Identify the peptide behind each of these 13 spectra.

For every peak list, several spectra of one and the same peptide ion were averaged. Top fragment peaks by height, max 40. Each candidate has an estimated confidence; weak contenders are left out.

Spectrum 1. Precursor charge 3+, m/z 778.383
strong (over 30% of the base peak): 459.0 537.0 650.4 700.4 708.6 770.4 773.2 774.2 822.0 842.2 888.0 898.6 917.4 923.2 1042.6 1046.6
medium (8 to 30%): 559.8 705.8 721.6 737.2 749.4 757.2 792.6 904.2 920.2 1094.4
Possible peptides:
1. IEDMAMMTHLNEPAVLYNLK - 99%
Explained peaks:
1046.6,y9
917.4,y8
708.6,b12²⁺
898.6,b16²⁺
923.2,b8 or y16²⁺
650.4,y5
842.2,b15²⁺
537.0,y4
822.0,y14²⁺
705.8,y12²⁺
757.2,b13²⁺
749.4,y6
792.6,b14²⁺
1094.4,b19²⁺

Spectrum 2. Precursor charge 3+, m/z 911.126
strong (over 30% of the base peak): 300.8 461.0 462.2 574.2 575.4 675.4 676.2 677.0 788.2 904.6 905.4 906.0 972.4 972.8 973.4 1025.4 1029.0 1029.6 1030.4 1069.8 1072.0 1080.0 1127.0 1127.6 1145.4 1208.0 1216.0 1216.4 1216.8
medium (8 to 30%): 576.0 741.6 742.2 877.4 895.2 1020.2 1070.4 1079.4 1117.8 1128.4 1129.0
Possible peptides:
1. LPSNVDQSAITC[Carbamidomethyl]TLSADGLLTLC[Carbamidomethyl]GPK - 90%
Explained peaks:
675.4,y6
905.4,parent-H2O³⁺
1080.0,b21²⁺
1029.0,b20²⁺
1127.0,b22-H2O²⁺
461.0,y4
972.8,b19²⁺
1216.4,b23²⁺
1025.4,b10
574.2,y5
788.2,y7
1070.4,b21-H2O²⁺
1020.2,b20-H2O²⁺
895.2,b9-NH3
742.2,b14-H2O²⁺ or b14-NH3²⁺

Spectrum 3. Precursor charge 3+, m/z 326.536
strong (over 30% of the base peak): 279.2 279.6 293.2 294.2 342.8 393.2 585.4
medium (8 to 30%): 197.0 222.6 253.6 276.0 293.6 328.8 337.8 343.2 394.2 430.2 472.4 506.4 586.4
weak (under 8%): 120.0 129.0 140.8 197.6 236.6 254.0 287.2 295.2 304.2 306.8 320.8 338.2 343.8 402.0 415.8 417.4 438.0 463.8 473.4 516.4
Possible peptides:
1. FRPALVFK - 99%
Explained peaks:
393.2,y3
293.2,b5²⁺
294.2,y2
585.4,b5
342.8,b6²⁺
472.4,b4
394.2,y3 isotope
253.6,y4²⁺
337.8,y6²⁺
506.4,y4
586.4,b5 isotope
415.8,y7²⁺
287.2,b2-NH3
473.4,b4 isotope
236.6,b4²⁺
304.2,b2

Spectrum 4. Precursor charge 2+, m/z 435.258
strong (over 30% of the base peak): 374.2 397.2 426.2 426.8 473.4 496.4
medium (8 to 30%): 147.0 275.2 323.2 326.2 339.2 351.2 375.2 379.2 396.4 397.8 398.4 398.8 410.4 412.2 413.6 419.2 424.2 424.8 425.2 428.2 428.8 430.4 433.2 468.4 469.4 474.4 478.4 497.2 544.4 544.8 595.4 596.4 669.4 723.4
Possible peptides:
1. E[Glu->pyro-Glu]LTAVVQK - 99%
Explained peaks:
374.2,y3
496.4,b5
473.4,y4
426.2,parent-H2O²⁺
397.2,b4
379.2,b4-H2O
497.2,b5 isotope
375.2,y3 isotope
595.4,b6
474.4,y4 isotope
544.4,y5
275.2,y2
478.4,b5-H2O
326.2,b3
596.4,b6 isotope
323.2,y6²⁺
723.4,b7

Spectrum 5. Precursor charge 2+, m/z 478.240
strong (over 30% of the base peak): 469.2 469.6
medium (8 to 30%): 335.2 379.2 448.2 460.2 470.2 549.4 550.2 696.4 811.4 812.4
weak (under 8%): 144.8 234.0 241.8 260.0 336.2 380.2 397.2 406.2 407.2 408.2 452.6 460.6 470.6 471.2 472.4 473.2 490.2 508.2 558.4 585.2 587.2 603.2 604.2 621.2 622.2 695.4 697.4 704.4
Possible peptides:
1. GSDFTITSK - 99%
Explained peaks:
469.2,parent-H2O²⁺
549.4,y5
696.4,y6
335.2,y3
811.4,y7
448.2,y4
812.4,y7 isotope
379.2,a4
407.2,b4
603.2,b6-H2O
621.2,b6
697.4,y6 isotope
508.2,b5
406.2,y7²⁺
234.0,y2
490.2,b5-H2O
260.0,b3
704.4,b7-H2O

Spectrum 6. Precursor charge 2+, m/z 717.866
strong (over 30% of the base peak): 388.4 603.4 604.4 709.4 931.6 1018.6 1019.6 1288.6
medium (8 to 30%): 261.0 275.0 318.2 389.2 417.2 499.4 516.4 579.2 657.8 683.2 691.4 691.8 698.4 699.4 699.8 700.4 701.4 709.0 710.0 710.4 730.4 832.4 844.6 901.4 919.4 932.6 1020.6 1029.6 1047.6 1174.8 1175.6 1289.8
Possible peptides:
1. MEGVSSQLSQLQK - 99%
Explained peaks:
1018.6,y9
603.4,y5
1019.6,y9 isotope
931.6,y8
1288.6,b12
604.4,y5 isotope
388.4,y3
709.0,parent-H2O²⁺
1047.6,b10
701.4,b7-H2O
516.4,y4
832.4,b8
417.2,b4
844.6,y7
1174.8,y11
932.6,y8 isotope
699.4,y6-NH3
318.2,b3
691.4,a7
901.4,b9-H2O
698.4,y6-H2O
499.4,y4-NH3
1029.6,b10-H2O
919.4,b9

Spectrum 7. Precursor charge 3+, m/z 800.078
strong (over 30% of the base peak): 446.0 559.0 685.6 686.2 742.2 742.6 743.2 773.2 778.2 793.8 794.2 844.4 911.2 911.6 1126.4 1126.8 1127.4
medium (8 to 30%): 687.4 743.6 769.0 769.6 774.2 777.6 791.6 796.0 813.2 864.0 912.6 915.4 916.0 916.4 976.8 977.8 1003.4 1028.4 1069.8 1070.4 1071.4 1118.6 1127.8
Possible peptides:
1. IGDSLENNGNNNQLAATLLDAIK - 90%
Explained peaks:
794.2,parent-H2O³⁺
742.2,b14²⁺
1126.4,b22²⁺
911.2,b18-H2O²⁺
844.4,y8
446.0,y4
685.6,b13²⁺
773.2,y7
559.0,y5
976.8,b19²⁺
813.2,b16²⁺
1069.8,b21²⁺
915.4,y9
777.6,b15²⁺
1028.4,y10
864.0,b17²⁺

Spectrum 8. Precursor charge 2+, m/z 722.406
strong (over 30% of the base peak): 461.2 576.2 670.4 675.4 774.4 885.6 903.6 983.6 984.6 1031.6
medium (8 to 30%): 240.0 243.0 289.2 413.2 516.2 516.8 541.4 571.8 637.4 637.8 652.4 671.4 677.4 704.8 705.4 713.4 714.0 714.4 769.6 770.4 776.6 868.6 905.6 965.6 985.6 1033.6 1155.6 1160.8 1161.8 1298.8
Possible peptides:
1. GLLEKEVVDTAAAK - 99%
Explained peaks:
903.6,y9
461.2,y5
675.4,y7
774.4,y8
983.6,b9
1031.6,y10
576.2,y6
984.6,b9 isotope
670.4,b6
713.4,parent-H2O²⁺
413.2,b4
868.6,b8
769.6,b7
652.4,b6-H2O
516.2,y10²⁺
637.4,y12²⁺
541.4,b5
1155.6,b11
671.4,b6 isotope
965.6,b9-H2O
289.2,y3
1160.8,y11
770.4,b7 isotope

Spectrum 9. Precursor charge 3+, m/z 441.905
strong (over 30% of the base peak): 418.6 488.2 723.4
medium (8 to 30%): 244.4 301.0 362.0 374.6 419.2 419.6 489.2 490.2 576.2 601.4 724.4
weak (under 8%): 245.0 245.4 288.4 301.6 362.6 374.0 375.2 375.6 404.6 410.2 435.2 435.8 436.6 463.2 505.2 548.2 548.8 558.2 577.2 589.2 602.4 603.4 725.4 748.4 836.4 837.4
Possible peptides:
1. IDFEAFLPMLK - 99%
Explained peaks:
488.2,y4
418.6,b7²⁺
723.4,b6
489.2,y4 isotope
724.4,b6 isotope
601.4,y5
576.2,b5
374.6,y6²⁺
301.0,y5²⁺
362.0,b6²⁺
602.4,y5 isotope
836.4,b7
577.2,b5 isotope
505.2,b4
748.4,y6
837.4,b7 isotope
558.2,b5-H2O

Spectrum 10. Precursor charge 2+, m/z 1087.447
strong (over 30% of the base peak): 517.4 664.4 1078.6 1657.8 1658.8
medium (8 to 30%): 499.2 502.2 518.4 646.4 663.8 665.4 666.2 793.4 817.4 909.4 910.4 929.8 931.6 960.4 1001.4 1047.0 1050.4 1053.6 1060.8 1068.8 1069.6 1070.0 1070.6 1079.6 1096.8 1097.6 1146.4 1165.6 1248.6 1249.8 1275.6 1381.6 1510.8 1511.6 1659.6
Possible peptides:
1. [Acetyl]-MQAEEQGDFSTDEFPEGSK - 90%
Explained peaks:
517.4,y5
1657.8,b14
1658.8,b14 isotope
664.4,y6
931.6,b8
1510.8,b13
1096.8,y10
646.4,y6-H2O
1248.6,b11-H2O
793.4,y7
518.4,y5 isotope
1165.6,b10
502.2,b4
665.4,y6 isotope
1001.4,y18²⁺
1381.6,b12

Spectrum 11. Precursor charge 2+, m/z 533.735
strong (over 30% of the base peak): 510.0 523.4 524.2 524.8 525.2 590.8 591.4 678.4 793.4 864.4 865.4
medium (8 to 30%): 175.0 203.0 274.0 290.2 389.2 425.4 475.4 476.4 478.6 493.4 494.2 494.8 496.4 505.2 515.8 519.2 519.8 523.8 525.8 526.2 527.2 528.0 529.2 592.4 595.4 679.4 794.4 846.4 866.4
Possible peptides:
1. AMADSPGFDR - 99%
Explained peaks:
864.4,y8
524.8,parent-H2O²⁺
591.4,y5
865.4,y8 isotope
678.4,y6
793.4,y7
203.0,b2
476.4,b5 or y4-H2O
592.4,y5 isotope
679.4,y6 isotope
846.4,y8-H2O
175.0,y1 or a2
389.2,b4
494.2,y4
794.4,y7 isotope
290.2,y2
274.0,b3

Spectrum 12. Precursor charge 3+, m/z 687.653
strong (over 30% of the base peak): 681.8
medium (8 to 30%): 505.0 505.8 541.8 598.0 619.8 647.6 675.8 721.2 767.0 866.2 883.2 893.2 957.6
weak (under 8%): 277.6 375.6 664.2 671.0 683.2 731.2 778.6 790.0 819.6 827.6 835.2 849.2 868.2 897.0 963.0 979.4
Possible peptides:
1. NYEVNFVIGEEFDEQTK - 90%
Explained peaks:
957.6,b16²⁺
767.0,y6 or b6
866.2,b7
619.8,y5 or b5
598.0,y10²⁺
883.2,y15-H2O²⁺
721.2,y12²⁺ or b12²⁺
647.6,y11²⁺ or b11²⁺
505.0,y4
541.8,y9²⁺
827.6,y14²⁺
979.4,b8
849.2,b7-NH3

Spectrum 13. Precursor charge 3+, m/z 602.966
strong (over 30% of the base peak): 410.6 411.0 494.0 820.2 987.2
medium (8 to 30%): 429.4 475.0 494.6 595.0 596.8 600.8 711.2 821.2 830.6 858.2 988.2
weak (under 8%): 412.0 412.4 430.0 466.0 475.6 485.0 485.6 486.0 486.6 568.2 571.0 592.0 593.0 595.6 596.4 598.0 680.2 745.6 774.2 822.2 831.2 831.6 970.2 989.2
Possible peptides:
1. NPLQNSGFEPGAFMGLK - 90%
Explained peaks:
410.6,y8²⁺
820.2,y8
494.0,b9²⁺
987.2,b9
821.2,y8 isotope
988.2,b9 isotope
596.8,parent-H2O³⁺
429.4,b8²⁺
475.0,y9²⁺
711.2,b7
858.2,b8
595.0,y5
830.6,b16²⁺
774.2,b15²⁺
680.2,b13²⁺
745.6,b14²⁺

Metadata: Source species: Danio rerio. Peptide fragmentation: CID. Fragment masses are of low resolution, good to about 0.5 m/z.